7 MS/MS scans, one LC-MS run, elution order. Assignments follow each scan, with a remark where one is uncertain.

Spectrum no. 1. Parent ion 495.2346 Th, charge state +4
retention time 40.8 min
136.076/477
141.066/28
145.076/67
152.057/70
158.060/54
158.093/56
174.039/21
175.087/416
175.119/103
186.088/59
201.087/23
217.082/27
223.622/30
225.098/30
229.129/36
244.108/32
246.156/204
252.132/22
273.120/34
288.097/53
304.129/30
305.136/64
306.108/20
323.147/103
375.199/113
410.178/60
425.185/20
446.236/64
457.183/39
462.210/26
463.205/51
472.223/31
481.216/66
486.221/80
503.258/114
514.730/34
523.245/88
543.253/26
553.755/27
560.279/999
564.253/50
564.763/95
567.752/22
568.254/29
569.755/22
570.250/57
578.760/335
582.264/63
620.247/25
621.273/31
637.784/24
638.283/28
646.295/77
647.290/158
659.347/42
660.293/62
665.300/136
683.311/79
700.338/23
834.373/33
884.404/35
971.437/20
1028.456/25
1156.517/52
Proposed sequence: AFYYPEEAGLAFGGPGSSR selected as M+2 - 30% / another sequence or form - 70%
Peak annotations: immonium Y (136.076) | y1-NH3 (158.093) | y1 (175.119) | y5^2 (252.132) | y5 (503.258) | y6-NH3 (543.253) | y6 (560.279)

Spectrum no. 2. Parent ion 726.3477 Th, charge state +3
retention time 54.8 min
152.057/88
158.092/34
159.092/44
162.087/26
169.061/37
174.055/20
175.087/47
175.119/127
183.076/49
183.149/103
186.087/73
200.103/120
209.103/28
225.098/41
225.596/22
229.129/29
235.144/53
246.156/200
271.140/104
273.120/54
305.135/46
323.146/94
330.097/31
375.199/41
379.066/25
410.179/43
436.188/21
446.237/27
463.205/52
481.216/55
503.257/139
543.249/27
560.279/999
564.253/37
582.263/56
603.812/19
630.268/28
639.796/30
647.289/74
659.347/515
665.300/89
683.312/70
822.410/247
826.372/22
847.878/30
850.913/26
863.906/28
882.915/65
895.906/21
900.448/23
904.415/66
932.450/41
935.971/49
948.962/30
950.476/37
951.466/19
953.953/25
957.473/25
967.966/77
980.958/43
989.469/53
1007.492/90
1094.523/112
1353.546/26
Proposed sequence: unassigned

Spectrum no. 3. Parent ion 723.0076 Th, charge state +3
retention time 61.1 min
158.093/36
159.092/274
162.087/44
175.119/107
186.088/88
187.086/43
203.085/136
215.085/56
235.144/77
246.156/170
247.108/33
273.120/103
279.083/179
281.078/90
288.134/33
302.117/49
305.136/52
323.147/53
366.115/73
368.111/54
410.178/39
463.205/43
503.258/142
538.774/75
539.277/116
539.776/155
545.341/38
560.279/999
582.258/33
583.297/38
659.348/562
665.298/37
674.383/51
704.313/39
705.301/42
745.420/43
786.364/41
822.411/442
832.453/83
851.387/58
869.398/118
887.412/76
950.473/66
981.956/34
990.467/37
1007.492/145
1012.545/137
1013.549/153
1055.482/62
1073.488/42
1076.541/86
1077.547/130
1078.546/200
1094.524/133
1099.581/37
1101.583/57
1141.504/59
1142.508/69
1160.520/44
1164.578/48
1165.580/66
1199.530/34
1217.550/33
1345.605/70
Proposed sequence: no peptide assigned

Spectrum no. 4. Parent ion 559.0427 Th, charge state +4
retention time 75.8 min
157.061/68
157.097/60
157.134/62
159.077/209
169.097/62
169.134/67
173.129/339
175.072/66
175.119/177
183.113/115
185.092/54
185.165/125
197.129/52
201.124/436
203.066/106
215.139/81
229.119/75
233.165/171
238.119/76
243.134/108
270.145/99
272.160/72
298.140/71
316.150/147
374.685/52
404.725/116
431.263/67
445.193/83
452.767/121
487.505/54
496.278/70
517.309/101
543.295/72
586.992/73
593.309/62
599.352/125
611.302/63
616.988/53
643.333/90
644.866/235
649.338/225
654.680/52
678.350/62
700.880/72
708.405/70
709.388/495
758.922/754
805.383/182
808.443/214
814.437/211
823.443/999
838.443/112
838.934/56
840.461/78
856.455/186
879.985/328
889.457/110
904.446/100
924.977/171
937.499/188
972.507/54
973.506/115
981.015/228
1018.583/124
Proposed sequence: SAISDIEVENRPLPGHTQLR selected as M+1 - 50% / another sequence or form - 50%
Peak annotations: b2 (159.077) | IS-CO internal (173.129) | SD-CO internal (175.072) | y1 (175.119) | IS-H2O internal (183.113) | IS internal (201.124) | SD internal (203.066) | IE-CO internal (215.139) | DI internal (229.119) | IE internal (243.134) | b3 (272.160) | ISD-H2O internal (298.140) | ISD internal (316.150) | y7^2 (404.725) | SDIE internal (445.193) | y4 (517.309) | y15^3 (586.992) | y11^2 (644.866) | y12-NH3^2 (700.880) | y12^2 (709.388) | y13^2 (758.922) | y7 (808.443) | y14-H2O^2 (814.437) | y14^2 (823.443) | y15^2 (879.985) | y16^2 (937.499) | y17-NH3^2 (972.507) | y17^2 (981.015) | y9 (1018.583)

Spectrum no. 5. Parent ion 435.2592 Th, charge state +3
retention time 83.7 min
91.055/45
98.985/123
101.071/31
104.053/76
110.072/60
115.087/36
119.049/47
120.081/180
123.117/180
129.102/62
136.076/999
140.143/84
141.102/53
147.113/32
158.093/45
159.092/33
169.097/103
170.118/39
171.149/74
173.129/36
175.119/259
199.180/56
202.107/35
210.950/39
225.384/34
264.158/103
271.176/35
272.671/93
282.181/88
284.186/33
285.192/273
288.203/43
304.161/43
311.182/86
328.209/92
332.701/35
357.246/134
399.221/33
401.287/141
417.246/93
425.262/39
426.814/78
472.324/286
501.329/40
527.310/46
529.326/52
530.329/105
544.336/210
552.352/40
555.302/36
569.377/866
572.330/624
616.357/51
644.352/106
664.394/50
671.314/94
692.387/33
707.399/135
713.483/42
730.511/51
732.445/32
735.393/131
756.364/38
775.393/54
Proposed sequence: RK(+43.01)PFYPALIR - 85% / (+43.01)-RKPFYPALIR - 5%
These differ only in where the modification sits.
Peak annotations for the first candidate: immonium F (120.081) | immonium Y (136.076) | PA-CO internal (141.102) | y1-NH3 (158.093) | PA internal (169.097) | y1 (175.119) | y2-NH3 (271.176) | PAL internal (282.181) | y5^2 (285.192) | y2 (288.203) | b2-NH3 (311.182) | b2 (328.209) | y3 (401.287) | b3 (425.262) | y4 (472.324) | a4 (544.336) | y5-NH3 (552.352) | b4-NH3 (555.302) | y5 (569.377) | b4 (572.330) | a5 (707.399) | y6 (732.445) | b5 (735.393)

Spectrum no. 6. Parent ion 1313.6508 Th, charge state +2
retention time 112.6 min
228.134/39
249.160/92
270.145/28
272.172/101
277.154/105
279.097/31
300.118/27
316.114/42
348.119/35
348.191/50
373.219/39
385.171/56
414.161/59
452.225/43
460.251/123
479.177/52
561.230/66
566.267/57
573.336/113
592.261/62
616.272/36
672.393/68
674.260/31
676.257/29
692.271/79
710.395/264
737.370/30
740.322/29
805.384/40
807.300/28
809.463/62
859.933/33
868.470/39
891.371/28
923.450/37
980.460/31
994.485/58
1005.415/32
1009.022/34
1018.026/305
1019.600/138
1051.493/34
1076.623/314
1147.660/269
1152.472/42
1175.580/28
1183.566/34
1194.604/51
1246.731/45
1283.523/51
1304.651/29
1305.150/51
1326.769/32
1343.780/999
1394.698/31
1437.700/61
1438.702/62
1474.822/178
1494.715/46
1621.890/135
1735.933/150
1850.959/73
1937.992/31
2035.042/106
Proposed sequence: IYAEDPSN(+0.98)NFMPVAGPLVHLSTPR - 99%
Peak annotations: VAG internal (228.134) | a2 (249.160) | y2 (272.172) | b2 (277.154) | DPS internal (300.118) | AED internal (316.114) | b3 (348.191) | y3 (373.219) | PSN(+0.98)N internal (414.161) | y4 (460.251) | YAED internal (479.177) | PSN(+0.98)NF internal (561.230) | y5 (573.336) | b5 (592.261) | y13^2 (672.393) | PSN(+0.98)NFM internal (692.271) | y6 (710.395) | y7 (809.463) | y16^2 (868.470) | b8 (891.371) | b9 (1005.415) | y19-H2O^2 (1009.022) | y19^2 (1018.026) | y9 (1019.600) | y10 (1076.623) | y11 (1147.660) | y22^2 (1175.580) | y12 (1246.731) | b11 (1283.523) | prec-H2O^2 (1304.651) | prec-NH3^2 (1305.150) | y13 (1343.780) | y14 (1474.822) | y15 (1621.890) | y16 (1735.933) | y17 (1850.959) | y18 (1937.992) | y19 (2035.042)

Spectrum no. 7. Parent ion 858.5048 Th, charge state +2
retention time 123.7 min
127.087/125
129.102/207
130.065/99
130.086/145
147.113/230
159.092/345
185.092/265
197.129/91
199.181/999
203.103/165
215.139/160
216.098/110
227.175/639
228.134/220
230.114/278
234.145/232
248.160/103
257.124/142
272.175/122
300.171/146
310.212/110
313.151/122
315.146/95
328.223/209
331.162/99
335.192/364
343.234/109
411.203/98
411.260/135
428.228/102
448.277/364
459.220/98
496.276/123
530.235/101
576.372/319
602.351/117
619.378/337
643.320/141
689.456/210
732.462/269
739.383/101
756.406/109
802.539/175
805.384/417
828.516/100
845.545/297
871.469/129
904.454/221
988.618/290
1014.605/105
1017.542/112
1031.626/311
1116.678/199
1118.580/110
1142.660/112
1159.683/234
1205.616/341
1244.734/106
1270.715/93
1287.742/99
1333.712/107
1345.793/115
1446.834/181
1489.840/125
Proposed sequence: LITTQQWLIK(+43.01)LTSK - 90%
Peak annotations: y1-H2O (129.102) | y1-NH3 (130.086) | y1 (147.113) | immonium W (159.092) | TT-H2O internal (185.092) | IT-H2O internal (197.129) | a2 (199.181) | TT internal (203.103) | IT internal (215.139) | b2 (227.175) | TQ internal (230.114) | y2 (234.145) | QQ internal (257.124) | WL-CO internal (272.175) | WL internal (300.171) | b3-H2O (310.212) | TTQ-H2O internal (313.151) | QW internal (315.146) | b3 (328.223) | TTQ internal (331.162) | y3 (335.192) | b4-H2O (411.260) | QWL internal (428.228) | y4 (448.277) | TTQQ internal (459.220) | y5-NH3 (602.351) | y5 (619.378) | y6 (732.462) | y7-NH3 (828.516) | y7 (845.545) | b7 (871.469) | y8-NH3 (1014.605) | y8 (1031.626) | y9-NH3 (1142.660) | y9 (1159.683) | y10-NH3 (1270.715) | y10 (1287.742) | y12 (1489.840)

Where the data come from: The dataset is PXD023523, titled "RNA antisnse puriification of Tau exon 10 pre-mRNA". Species of origin: Homo sapiens. Sample details: strain: SH-SY5Y; material: cells; genotype: stably expressing Tau minigene; treatment: GAPDH mRNA probe pull-down (control); extract: RNA antisense purification after UV crosslinking. Enzyme: trypsin. MS/MS on Q Exactive HF, fragmentation by HCD.